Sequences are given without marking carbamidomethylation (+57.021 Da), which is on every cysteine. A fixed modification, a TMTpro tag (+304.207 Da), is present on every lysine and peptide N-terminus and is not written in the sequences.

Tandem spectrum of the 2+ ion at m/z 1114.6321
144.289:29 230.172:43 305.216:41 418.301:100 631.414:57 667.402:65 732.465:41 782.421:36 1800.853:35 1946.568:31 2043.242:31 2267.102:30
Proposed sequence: IVNTPFQVLMNSEK
Match confidence: 90%
Modified residues: only the fixed ones; Calculated mass: 2227.2532 Da; Error: -1.6 ppm; Share of listed intensity explained: 57%; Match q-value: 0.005; Source protein: Transmembrane 9 superfamily member 4 (Tm9sf4, Q8BH24); Residues the ladder does not order: V2-N3, P5-N11, S12-K14
Explained peaks: 305.216 [tag ion] | 418.301 [b1] | 631.414 [b3] | 667.402 [y3] | 732.465 [b4]

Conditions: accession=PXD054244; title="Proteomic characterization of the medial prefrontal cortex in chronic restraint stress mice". Species: Mus musculus. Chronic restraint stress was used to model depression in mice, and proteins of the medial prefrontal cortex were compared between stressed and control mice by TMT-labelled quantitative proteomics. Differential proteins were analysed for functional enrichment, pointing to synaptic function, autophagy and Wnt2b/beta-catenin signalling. The sample: material: medial prefrontal cortex. The proteins were cleaved with trypsin. For these measurements the instrument was Orbitrap Fusion Lumos.